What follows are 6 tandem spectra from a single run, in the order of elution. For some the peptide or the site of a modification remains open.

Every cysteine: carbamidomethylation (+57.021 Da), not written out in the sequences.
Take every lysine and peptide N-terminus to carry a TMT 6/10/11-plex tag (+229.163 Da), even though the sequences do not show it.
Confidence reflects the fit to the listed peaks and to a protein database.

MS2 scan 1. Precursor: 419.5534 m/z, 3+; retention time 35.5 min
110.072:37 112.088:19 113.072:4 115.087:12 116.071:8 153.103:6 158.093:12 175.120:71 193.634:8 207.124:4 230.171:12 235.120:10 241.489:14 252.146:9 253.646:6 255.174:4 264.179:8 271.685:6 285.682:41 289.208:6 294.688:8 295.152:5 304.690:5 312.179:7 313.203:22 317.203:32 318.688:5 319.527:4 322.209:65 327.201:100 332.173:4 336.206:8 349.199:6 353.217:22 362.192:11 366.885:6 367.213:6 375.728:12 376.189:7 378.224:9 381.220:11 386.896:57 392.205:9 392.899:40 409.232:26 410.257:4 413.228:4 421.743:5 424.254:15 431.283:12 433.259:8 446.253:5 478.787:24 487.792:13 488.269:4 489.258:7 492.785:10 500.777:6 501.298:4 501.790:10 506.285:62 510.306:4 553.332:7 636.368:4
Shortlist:
#1 SPRT[+79.9663]PPHR, firm
Mods: phosphorylation on T4; Share of listed intensity explained: 59%; Bond coverage: 6 of 7
Explained peaks: 327.201 [b4-H3PO4++], 175.120 [y1], 506.285 [y4], 386.896 [prec-H3PO4+++], 285.682 [b3++], 110.072 [imm. H], 317.203 [b1], 409.232 [y3], 112.088 [imm. R-NH3], 424.254 [b6-H3PO4++], 158.093 [y1-NH3], 230.171 [tag ion], 375.728 [b5-H3PO4++], 235.120 [int. PH], 492.785 [b7-H3PO4++], 392.205 [y3-NH3], 376.189 [b4++], 489.258 [y4-NH3], 553.332 [b3-NH3], 312.179 [y2], 289.208 [a1], 253.646 [y4++], 421.743 [y7-H3PO4++], 295.152 [y2-NH3], 332.173 [int. PPH], 207.124 [int. PH-CO]

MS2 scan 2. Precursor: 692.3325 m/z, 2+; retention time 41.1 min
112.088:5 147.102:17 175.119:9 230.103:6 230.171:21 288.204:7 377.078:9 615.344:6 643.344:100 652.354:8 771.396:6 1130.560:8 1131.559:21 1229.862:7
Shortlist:
#1 GGGGGQQSAS[+79.9663]LR, tentative
#2 GGGGGQQS[+79.9663]ASLR, speculative
These differ only in where the modification sits.
Explained peaks (first sequence): 643.344 [b6], 230.171 [tag ion], 175.119 [y1], 288.204 [y2], 771.396 [b7], 615.344 [a6], 112.088 [imm. R-NH3]

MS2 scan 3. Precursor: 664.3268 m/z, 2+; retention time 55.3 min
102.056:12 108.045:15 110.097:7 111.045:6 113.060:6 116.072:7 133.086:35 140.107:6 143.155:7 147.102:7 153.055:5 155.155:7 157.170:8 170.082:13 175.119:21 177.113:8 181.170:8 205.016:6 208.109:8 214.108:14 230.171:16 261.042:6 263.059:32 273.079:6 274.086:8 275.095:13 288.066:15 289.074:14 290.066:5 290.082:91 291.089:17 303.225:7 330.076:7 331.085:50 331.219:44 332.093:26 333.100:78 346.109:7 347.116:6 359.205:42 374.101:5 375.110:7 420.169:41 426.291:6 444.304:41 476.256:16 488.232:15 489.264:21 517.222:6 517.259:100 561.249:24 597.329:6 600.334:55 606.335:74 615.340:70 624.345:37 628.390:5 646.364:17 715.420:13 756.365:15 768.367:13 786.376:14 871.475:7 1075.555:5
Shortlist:
#1 TLPSSSS[+79.9663]PSR, good
#2 TLPSSS[+79.9663]SPSR, speculative
These differ only in where the modification sits.
Mods: phosphorylation on S7; Share of listed intensity explained: 22%; Bond coverage: 6 of 9
Explained peaks (first sequence): 615.340 [prec-H3PO4++], 331.219 [b1], 359.205 [y3], 444.304 [b2], 175.119 [y1], 230.171 [tag ion], 786.376 [y8-H3PO4], 715.420 [b5], 871.475 [b7-H3PO4], 303.225 [a1], 426.291 [b2-H2O], 628.390 [b4]

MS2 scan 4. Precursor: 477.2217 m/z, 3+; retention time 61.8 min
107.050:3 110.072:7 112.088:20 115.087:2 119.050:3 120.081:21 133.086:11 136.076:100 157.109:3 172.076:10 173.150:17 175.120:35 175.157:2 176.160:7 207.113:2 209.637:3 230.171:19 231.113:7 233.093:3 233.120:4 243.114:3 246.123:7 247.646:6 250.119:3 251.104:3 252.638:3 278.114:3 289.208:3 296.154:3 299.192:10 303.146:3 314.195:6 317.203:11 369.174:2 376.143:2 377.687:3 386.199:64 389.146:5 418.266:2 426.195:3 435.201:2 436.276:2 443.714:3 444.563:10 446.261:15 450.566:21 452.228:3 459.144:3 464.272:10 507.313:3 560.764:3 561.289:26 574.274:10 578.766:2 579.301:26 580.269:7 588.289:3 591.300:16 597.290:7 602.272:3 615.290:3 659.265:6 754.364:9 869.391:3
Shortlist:
#1 S[+79.9663]FDYNYRR, firm
Mods: phosphorylation on S1; Share of listed intensity explained: 61%; Bond coverage: 4 of 7
Explained peaks: 136.076 [imm. Y], 386.199 [y5++], 175.120 [y1], 561.289 [b3-H3PO4], 120.081 [imm. F], 112.088 [imm. R-NH3], 230.171 [tag ion], 591.300 [y4-NH3], 446.261 [b2-H3PO4], 444.563 [prec-H3PO4+++], 754.364 [y5-NH3], 659.265 [b3], 247.646 [y3++], 314.195 [y2-NH3], 157.109 [y1-H2O], 250.119 [int. YN-CO], 296.154 [y4-NH3++], 443.714 [y6++], 869.391 [y6-NH3], 377.687 [y5-NH3++], 278.114 [int. YN], 369.174 [a1], 435.201 [y6-NH3++]

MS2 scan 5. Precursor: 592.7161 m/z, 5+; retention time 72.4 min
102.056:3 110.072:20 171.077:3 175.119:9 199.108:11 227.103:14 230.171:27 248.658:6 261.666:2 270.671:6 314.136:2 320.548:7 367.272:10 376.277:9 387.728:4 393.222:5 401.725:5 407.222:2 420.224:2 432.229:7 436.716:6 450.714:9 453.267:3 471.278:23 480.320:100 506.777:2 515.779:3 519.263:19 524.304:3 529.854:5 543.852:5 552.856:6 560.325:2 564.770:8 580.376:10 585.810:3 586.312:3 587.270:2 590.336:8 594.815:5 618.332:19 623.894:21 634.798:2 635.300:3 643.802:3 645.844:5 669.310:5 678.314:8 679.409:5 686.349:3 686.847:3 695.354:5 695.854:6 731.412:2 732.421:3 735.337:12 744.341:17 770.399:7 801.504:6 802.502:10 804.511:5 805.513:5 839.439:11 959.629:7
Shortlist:
#1 ATS[+79.9663]PPHLDGTSNPESTVPEKK, good
#2 AT[+79.9663]SPPHLDGTSNPESTVPEKK, speculative
These differ only in where the modification sits.
Mods: phosphorylation on S3; Share of listed intensity explained: 65%; Bond coverage: 10 of 20
Explained peaks (first sequence): 480.320 [y4++], 230.171 [tag ion], 471.278 [b3-H3PO4], 623.894 [y7++], 110.072 [imm. H], 744.341 [b12++], 227.103 [int. PE], 735.337 [b12-H2O++], 199.108 [int. PE-CO], 580.376 [y6++], 367.272 [y2++], 450.714 [b6++], 376.277 [y1], 564.770 [b8++], 678.314 [b11-H2O++], 320.548 [y4+++], 959.629 [y4], 695.854 [b12-H3PO4++ M+1], 401.725 [b6-H3PO4++], 594.815 [b10-H3PO4++], 679.409 [y8-H2O++], 529.854 [y5++], 695.354 [b12-H3PO4++], 515.779 [b8-H3PO4++], 102.056 [imm. E], 643.802 [b10++], 635.300 [b10-H2O++ M+1], 634.798 [b10-H2O++], 314.136 [int. PES]

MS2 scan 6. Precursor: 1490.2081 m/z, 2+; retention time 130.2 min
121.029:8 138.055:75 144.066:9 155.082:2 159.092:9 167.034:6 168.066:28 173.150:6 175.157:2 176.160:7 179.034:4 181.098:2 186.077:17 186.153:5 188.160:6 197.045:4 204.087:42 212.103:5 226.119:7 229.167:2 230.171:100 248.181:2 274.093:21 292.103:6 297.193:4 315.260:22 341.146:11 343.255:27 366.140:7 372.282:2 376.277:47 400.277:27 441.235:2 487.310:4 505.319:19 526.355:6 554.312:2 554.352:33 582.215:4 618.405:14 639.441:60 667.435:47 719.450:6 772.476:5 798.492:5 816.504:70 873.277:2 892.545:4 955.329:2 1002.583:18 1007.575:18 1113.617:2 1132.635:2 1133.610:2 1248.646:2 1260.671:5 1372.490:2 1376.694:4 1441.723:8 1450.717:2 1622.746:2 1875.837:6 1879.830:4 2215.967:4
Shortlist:
#1 LGPGLPQDGS[+79.9663]DEEDEEWPTLEK, firm
Mods: phosphorylation on S10; Share of listed intensity explained: 65%; Bond coverage: 13 of 21
Explained peaks: 230.171 [tag ion], 816.504 [y5], 639.441 [a5], 667.435 [b5], 376.277 [y1], 554.352 [b4], 400.277 [b2], 343.255 [b1], 315.260 [a1], 505.319 [y2], 1007.575 [b8], 1002.583 [y6], 618.405 [y3], 341.146 [int. PQD], 159.092 [imm. W], 226.119 [int. PQ], 526.355 [a4], 719.450 [y4], 1260.671 [y8], 212.103 [int. GPG], 798.492 [y5-H2O], 1879.830 [b16-H3PO4], 892.545 [b7], 487.310 [y2-H2O], 1248.646 [b11-H3PO4], 1113.617 [y7-H2O], 155.082 [int. GP], 441.235 [int. PTLE], 372.282 [a2], 1133.610 [b10-H3PO4]

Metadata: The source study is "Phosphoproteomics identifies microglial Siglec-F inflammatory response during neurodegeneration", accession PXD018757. Organism: Mus musculus. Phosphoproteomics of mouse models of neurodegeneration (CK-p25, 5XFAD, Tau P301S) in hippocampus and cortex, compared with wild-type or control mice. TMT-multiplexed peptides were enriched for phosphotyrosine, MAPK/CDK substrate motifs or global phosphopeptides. Sample details: method: TMT labelled, phosphopeptide enrichment, LC-MS/MS. The sample was digested using trypsin. Ion dissociation was performed by HCD.